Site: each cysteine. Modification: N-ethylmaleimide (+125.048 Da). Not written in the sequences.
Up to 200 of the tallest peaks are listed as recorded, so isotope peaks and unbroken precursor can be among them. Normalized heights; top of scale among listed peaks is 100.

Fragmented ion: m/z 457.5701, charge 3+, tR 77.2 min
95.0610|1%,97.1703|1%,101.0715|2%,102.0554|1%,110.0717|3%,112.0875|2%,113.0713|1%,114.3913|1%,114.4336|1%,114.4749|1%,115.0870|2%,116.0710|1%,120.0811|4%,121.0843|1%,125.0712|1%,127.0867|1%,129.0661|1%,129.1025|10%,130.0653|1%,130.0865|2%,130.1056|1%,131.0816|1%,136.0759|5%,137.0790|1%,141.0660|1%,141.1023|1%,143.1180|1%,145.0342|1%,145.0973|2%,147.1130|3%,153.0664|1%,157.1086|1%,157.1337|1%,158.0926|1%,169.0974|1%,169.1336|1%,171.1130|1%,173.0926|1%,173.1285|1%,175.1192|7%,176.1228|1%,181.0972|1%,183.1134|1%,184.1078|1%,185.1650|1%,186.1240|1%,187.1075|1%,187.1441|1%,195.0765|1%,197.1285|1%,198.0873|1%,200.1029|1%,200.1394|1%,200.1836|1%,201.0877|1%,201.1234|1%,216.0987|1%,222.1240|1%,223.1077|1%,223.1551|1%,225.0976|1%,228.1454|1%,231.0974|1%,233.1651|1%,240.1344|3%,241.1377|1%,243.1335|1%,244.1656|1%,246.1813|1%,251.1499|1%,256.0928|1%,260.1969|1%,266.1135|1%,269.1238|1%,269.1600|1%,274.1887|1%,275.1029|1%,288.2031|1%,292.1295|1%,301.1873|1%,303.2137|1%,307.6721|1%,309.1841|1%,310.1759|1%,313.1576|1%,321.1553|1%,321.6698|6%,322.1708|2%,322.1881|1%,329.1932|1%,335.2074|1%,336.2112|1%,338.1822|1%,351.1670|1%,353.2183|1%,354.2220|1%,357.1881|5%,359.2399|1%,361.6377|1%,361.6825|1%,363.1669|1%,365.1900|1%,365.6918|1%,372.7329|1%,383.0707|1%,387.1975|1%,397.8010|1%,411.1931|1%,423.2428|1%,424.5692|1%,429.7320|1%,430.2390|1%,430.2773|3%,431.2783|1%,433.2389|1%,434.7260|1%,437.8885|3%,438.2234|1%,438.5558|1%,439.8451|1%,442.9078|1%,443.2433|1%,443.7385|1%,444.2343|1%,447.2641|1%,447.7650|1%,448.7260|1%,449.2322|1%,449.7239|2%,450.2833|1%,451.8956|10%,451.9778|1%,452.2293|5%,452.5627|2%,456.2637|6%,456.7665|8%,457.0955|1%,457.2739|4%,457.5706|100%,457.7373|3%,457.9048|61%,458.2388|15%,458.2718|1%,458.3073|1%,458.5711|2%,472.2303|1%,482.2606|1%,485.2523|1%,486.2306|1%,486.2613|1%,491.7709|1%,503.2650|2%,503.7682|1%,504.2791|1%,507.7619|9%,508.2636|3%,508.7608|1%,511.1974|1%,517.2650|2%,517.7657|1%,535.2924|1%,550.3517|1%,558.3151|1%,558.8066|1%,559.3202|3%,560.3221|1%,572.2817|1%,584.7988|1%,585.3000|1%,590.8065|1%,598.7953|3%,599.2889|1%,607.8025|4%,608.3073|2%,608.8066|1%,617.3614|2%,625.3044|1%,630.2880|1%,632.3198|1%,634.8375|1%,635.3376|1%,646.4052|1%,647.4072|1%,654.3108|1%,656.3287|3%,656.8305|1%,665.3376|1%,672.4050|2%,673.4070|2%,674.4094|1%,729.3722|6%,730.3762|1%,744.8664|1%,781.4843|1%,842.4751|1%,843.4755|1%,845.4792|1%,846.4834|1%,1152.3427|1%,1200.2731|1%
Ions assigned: 175.1192 is y1, 338.1822 is y2, 485.2523 is y3, 632.3198 is y4, 729.3722 is y5, 365.1900 is y5(2+), 443.2433 is y6(2+), 507.7619 is y7(2+), 572.2817 is y8(2+), 607.8025 is y9(2+), 228.1454 is b2, 357.1881 is b3, 486.2306 is b4, 321.6698 is b5(2+), 517.2650 is b8(2+), 598.7953 is b9(2+), 157.1086 is y1-H2O, 158.0926 is y1-NH3, 321.1553 is y2-NH3, 599.2889 is y9-NH3(2+), 625.3044 is b5-NH3, 313.1576 is b5-NH3(2+), 361.6825 is b6-NH3(2+), 434.7260 is b7-H2O(2+), 329.1932 is a3, 458.2388 is a4, 451.8956 is parent-NH3(3+), 457.5706 is parent(3+), 173.0926 is AE-CO internal, 201.0877 is AE internal, 102.0554 is immonium E, 112.0875 is immonium R-NH3, 120.0811 is immonium F, 136.0759 is immonium Y, 121.0843 is immonium F M+1, 137.0790 is immonium Y M+1, 176.1228 is y1 M+1, 322.1708 is b5(2+) M+1, 365.6918 is y5(2+) M+1, 452.2293 is parent-NH3(3+) M+1, 452.5627 is parent-NH3(3+) M+2, 457.9048 is parent(3+) M+1, 508.2636 is y7(2+) M+1, 508.7608 is y7(2+) M+2, 517.7657 is b8(2+) M+1, 608.3073 is y9(2+) M+1, 608.8066 is y9(2+) M+2, 730.3762 is y5 M+1
Top candidate: RAEERPFFYR (firm, 99%)
Mass error: -0.5 ppm
Explained intensity: 65%
Cleavages seen: 9 of 9
Observed mass: 1369.688 Da

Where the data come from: The specimen is from Drosophila melanogaster. Sample conditions: strain: S2R+; material: cells; genotype: control knockdown (lacZ dsRNA). Digestion was done with trypsin. MS/MS on Q Exactive Plus, fragmentation by HCD.